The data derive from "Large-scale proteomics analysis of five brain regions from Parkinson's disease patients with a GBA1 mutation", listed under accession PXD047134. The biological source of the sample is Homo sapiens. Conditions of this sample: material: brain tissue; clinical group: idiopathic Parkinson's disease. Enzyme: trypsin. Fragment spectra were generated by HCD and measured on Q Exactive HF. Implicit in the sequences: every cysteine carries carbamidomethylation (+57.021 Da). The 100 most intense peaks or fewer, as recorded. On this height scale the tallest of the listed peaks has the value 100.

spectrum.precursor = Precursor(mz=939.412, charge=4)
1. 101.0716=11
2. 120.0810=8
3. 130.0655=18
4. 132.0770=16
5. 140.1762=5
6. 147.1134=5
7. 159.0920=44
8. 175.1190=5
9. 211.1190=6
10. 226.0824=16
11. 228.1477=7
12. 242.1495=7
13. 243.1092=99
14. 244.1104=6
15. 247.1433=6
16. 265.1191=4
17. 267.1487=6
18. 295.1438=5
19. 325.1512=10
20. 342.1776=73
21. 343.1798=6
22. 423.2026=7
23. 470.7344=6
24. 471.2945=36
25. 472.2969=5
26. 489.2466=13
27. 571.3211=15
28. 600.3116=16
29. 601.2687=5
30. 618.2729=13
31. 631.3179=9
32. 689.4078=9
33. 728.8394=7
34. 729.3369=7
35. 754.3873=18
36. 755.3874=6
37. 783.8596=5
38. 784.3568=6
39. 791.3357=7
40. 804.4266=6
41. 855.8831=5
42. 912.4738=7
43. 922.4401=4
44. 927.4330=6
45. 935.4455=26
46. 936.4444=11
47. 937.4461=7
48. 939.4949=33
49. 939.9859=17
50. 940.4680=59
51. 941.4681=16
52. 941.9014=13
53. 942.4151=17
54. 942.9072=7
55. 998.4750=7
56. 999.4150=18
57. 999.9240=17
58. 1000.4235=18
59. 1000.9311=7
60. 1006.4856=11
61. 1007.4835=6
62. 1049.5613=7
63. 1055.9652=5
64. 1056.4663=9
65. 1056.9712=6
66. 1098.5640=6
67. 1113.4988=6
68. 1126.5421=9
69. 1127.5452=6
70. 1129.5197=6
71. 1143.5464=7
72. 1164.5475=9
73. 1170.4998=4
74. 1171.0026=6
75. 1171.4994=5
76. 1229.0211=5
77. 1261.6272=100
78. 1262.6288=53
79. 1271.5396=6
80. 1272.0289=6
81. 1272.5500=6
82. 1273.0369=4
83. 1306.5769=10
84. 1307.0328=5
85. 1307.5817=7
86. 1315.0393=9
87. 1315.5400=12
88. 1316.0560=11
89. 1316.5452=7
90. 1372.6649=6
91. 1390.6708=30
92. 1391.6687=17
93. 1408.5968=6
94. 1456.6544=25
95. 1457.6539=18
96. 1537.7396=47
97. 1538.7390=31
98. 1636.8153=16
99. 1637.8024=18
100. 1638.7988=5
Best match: ARPSTSPGWWSSDDNLDGDMCIYHAPSGVMTMGR - 99%
PTMs: only the fixed ones; Formula: C158H236N46O53S4; Explained intensity: 24%; Bonds covered: 15 of 33; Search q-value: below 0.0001; From protein: Disks large-associated protein 1 (DLGAP1, O14490); Position in protein: 193-226; Precursor neutral mass: 3753.619 Da; Stretches of unproven order: A1-R2, P3-S6, P7-G8, S12-D13, D14-N15, G18-D19, M20-Y23, P26-G33
Peak assignments: 175.12 [y1 +R]; 935.45 [y9]; 1006.49 [y10 +A]; 1143.55 [y11 +H]; 855.88 [y15^2]; 941.90 [y17^2 +GD]; 999.42 [y18^2 +D]; 1055.97 [y19^2 +L]; 1170.50 [y21^2 +DN]; 1271.54 [y23^2 +SD]; 1315.04 [y24^2 +S]; 228.15 [b2 +AR]; 600.31 [b6]; 754.39 [b8 +PG]; 470.73 [b9^2 +W]; 1126.54 [b10 +W]; 211.12 [b2-NH3]; 922.44 [b9-H2O]; 159.09 [immonium W]; 755.39 [b8 M+1]; 936.44 [y9 M+1]; 937.45 [y9 M+2]; 999.92 [y18^2 M+1]; 1000.42 [y18^2 M+2]; 1000.93 [y18^2 M+3]; 1007.48 [y10 M+1]; 1056.47 [y19^2 M+1]; 1056.97 [y19^2 M+2]; 1127.55 [b10 M+1]; 1171.00 [y21^2 M+1]; 1171.50 [y21^2 M+2]; 1315.54 [y24^2 M+1]
Probably co-isolated: FFQPTEMASQDFFQR/2 at m/z 939.93, with 295.14 [b2]; 423.20 [b3]; 927.43 [y7]; 998.48 [y8]; 1129.52 [y9]; 1456.65 [y12]